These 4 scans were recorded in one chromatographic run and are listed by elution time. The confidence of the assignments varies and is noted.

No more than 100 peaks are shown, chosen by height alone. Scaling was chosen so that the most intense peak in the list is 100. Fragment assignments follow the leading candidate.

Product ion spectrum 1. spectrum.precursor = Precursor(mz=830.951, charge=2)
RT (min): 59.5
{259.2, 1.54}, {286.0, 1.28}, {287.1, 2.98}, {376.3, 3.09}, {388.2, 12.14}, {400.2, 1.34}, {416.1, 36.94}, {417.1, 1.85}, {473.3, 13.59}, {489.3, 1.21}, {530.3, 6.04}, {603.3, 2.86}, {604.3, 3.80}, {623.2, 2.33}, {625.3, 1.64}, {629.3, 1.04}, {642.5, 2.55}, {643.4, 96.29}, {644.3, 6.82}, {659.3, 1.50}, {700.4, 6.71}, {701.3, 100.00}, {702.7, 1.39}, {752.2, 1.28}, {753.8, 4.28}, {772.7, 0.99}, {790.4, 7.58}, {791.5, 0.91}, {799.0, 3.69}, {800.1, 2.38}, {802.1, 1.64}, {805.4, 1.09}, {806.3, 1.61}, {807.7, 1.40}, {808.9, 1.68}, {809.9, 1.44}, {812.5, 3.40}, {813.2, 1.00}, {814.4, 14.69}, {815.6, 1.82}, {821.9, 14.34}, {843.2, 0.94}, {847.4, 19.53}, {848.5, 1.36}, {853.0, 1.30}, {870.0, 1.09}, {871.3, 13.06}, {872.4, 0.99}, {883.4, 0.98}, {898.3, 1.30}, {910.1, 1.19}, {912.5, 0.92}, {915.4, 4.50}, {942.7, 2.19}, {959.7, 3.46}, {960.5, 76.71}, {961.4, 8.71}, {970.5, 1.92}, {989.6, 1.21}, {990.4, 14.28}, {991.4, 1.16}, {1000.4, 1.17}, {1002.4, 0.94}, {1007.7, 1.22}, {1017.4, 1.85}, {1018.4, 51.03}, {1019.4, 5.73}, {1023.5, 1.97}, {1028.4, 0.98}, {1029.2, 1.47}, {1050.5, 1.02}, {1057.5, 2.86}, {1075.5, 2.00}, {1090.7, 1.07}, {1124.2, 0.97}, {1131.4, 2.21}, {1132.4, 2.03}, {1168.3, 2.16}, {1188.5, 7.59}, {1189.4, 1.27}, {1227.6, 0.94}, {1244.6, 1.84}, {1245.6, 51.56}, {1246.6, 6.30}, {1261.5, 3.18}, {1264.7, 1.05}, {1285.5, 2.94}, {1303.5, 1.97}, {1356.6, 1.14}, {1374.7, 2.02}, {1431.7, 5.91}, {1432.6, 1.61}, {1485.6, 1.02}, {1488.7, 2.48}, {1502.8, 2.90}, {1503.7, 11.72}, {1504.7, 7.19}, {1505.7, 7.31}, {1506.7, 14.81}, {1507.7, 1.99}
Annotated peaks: none made
Match: unknown

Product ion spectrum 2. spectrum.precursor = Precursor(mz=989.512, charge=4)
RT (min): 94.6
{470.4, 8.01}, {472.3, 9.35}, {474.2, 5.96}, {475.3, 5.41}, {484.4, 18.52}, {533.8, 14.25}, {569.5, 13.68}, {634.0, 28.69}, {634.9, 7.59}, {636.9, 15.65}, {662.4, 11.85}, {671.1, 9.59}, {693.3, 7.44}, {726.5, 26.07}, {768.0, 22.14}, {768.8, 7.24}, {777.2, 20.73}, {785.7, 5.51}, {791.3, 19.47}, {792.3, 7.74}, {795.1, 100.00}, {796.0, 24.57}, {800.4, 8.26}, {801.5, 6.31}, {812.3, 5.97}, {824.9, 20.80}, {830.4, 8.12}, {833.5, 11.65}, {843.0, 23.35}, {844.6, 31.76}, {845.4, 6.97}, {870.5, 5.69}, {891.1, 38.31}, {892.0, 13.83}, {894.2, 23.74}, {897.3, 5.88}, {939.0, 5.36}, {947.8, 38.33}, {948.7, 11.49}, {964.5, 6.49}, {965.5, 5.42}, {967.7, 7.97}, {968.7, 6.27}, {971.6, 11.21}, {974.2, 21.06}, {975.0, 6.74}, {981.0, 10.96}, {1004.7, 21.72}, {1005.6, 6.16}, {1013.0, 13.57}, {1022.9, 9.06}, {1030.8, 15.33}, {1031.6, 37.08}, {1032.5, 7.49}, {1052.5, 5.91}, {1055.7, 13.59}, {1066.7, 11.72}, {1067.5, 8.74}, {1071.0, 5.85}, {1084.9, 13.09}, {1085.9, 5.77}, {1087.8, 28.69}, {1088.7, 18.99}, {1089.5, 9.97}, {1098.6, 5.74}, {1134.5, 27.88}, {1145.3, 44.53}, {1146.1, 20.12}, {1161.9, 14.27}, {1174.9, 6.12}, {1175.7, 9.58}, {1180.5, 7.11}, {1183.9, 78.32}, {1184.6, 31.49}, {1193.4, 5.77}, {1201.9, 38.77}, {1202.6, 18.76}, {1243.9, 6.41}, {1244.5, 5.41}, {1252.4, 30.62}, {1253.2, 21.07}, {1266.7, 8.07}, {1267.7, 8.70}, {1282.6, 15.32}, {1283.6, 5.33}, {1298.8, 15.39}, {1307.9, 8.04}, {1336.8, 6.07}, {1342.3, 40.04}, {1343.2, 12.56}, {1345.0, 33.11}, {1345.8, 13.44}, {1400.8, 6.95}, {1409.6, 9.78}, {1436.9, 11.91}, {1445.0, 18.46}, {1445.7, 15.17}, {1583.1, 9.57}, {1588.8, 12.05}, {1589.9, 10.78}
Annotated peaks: b_2 at 472.3; b_7++ at 484.4; b_8++ at 533.8; b_9++ or b_3 at 569.5; b_10++ at 634.0; b_11++ at 662.4; b_12++ at 726.5; b_13++ at 777.2; y_12++ at 795.1; y_4 at 800.4; b_6 at 830.4; b_14++ at 833.5; y_13++ at 844.6; b_15++ at 891.1; y_14++ at 894.2; y_22+++ at 897.3; b_16++ at 947.8; b_7 at 967.7; b_7 isotope at 968.7; y_15++ at 974.2; y_16++ at 1031.6; b_8 at 1066.7; b_8 isotope at 1067.5; b_18++ at 1084.9; y_7 at 1098.6; b_19++ at 1134.5; y_18++ at 1145.3; b_20++ at 1183.9; y_19++ at 1201.9; y_20++ or b_22-H2O++ at 1252.4; b_10 at 1266.7; y_22++ at 1345.0; y_23-H2O++ at 1400.8; y_23++ at 1409.6; y_12 at 1588.8; y_12 isotope at 1589.9
Match: [TMT6plex]-IEPSSSHVAEGQTLDLN[Deamidated]C[Carbamidomethyl]VVPGQAHAQVTWHK[TMT6plex], probability 0.65; or [TMT6plex]-IEPSSSHVAEGQTLDLNC[Carbamidomethyl]VVPGQAHAQVTWHK[TMT6plex] at M+1, probability 0.15; or [TMT6plex]-IEPSSSHVAEGQ[Deamidated]TLDLNC[Carbamidomethyl]VVPGQAHAQVTWHK[TMT6plex], probability 0.10

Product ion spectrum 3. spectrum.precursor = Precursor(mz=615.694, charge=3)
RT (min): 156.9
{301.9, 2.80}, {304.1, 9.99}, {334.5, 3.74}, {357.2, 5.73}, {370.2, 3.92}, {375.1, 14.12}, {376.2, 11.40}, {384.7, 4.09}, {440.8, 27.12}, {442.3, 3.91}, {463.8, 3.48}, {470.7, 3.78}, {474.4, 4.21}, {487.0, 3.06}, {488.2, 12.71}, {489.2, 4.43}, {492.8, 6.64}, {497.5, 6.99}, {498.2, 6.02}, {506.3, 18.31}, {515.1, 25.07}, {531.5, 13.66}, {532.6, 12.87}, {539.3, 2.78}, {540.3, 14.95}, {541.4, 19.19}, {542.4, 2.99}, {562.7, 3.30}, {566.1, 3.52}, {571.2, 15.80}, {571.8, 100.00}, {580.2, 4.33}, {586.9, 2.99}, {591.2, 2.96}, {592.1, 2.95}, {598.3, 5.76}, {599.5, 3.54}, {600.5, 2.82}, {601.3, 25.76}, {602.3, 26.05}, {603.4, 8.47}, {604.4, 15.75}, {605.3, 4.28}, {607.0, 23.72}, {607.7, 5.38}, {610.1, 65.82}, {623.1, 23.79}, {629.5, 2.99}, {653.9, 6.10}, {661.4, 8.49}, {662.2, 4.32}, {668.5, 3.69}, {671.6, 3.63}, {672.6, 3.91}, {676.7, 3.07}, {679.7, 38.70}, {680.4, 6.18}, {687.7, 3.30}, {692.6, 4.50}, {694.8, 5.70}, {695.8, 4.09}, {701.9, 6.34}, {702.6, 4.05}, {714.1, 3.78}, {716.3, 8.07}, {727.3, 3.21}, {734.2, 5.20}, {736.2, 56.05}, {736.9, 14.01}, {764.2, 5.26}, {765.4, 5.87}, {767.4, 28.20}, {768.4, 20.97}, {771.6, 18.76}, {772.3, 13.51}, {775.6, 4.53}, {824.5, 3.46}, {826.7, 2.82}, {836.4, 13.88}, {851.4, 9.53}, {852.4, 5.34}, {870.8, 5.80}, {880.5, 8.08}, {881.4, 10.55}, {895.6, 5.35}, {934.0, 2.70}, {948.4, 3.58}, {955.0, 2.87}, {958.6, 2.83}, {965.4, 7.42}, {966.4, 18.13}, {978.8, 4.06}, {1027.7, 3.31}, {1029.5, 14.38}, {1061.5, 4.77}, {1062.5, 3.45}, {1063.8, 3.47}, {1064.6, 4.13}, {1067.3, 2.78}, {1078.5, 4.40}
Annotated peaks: y_2 at 304.1; y_3 at 375.1; b_2 at 442.3; y_4 at 488.2; y_4 isotope at 489.2; y_9++ at 540.3; b_8++ at 541.4; b_3 at 571.2; y_5 at 601.3; b_9++ at 623.1; b_10++ at 679.7; b_11++ at 736.2; b_5 at 767.4; b_12++ at 771.6; b_13++ at 836.4; y_7 at 851.4; y_7 isotope at 852.4; b_6 at 880.5; y_8 at 965.4; y_9 at 1078.5
Match: [TMT6plex]-LVEPVINSYLLAER, probability 0.99
Matched intensity: 32%
Bond coverage: 11 of 13

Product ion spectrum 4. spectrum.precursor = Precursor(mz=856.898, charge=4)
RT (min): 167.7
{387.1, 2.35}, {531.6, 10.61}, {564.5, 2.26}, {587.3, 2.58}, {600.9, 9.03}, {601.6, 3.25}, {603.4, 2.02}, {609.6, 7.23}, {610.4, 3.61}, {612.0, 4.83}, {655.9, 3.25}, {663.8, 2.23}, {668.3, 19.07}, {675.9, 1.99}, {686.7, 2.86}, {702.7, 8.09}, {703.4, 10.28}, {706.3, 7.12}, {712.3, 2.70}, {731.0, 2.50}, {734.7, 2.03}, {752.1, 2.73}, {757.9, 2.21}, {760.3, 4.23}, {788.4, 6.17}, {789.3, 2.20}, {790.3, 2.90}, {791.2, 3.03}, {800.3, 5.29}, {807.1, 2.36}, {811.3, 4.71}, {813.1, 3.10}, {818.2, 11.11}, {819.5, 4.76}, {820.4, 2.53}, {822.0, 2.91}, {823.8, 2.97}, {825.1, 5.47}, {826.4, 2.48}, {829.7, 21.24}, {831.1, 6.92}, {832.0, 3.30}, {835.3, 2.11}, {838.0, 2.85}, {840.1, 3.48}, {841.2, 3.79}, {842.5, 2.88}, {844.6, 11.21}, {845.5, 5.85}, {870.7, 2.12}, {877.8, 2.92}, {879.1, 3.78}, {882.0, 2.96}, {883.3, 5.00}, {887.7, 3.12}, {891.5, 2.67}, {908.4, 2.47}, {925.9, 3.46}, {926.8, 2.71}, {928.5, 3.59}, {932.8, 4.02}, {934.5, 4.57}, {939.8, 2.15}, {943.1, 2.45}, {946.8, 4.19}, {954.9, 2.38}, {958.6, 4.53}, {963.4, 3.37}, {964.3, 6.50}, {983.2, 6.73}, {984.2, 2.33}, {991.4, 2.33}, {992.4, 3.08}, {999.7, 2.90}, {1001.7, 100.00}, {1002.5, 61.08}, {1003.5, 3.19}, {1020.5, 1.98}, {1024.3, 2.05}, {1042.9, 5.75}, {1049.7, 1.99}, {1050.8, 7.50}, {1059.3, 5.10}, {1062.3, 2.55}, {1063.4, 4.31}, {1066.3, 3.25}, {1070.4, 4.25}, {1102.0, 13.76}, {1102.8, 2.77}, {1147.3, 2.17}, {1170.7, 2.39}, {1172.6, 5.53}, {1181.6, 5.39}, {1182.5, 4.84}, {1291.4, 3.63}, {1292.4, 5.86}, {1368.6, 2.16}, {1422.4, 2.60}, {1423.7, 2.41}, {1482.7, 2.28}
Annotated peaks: none made
Match: none found

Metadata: The sample analysed here came from Homo sapiens. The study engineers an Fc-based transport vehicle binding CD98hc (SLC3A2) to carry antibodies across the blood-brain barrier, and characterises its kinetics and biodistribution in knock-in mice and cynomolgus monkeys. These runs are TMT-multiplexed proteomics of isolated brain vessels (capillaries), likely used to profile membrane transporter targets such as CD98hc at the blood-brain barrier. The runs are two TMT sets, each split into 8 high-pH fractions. The digestion used trypsin. MS/MS on Orbitrap Fusion, fragmentation by CID. The fragment scans are low resolution (about ±0.5 m/z).